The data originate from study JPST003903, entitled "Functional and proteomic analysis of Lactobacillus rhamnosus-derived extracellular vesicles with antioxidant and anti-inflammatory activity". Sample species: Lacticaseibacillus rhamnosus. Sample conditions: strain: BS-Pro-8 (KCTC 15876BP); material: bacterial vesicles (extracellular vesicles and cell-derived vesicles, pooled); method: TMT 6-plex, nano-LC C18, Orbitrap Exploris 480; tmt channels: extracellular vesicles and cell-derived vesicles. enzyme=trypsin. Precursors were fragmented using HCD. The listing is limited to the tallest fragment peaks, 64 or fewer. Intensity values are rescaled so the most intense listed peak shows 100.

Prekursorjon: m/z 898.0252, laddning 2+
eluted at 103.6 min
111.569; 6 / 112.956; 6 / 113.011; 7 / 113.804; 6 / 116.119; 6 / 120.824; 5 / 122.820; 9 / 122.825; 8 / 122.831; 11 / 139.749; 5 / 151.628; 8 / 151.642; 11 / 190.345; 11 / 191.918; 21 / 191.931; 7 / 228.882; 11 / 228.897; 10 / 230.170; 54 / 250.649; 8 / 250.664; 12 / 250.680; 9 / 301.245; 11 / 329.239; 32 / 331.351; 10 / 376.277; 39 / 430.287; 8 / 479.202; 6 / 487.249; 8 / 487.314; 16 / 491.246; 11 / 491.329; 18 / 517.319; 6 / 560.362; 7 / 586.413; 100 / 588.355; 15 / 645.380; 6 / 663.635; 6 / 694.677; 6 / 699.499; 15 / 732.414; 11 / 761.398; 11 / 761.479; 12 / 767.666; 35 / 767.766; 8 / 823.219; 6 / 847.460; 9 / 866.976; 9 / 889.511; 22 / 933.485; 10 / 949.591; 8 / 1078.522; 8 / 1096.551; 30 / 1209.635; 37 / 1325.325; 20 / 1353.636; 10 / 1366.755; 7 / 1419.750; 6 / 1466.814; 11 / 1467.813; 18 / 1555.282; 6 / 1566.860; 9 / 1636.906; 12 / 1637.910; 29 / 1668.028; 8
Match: (+229.16)-VTSAGSNSYLPLK(+229.16), almost certain, 99%
Modifications: a TMT 6/10/11-plex tag on the N-terminus and a TMT 6/10/11-plex tag on K13; Precursor error: +3.6 ppm; Explained intensity: 49%; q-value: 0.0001; Taxon: Lacticaseibacillus rhamnosus
Assignments:
- tag ion, 230.170
- a1, 301.245
- b1, 329.239
- y1, 376.277
- b2, 430.287
- b3, 517.319
- a4, 560.362
- y3, 586.413
- b4, 588.355
- b5, 645.380
- y4, 699.499
- b6, 732.414
- prec-NH3(2+), 889.511
- b8, 933.485
- y6, 949.591
- b9, 1096.551
- b10, 1209.635
- y12, 1466.814
- y12 isotope, 1467.813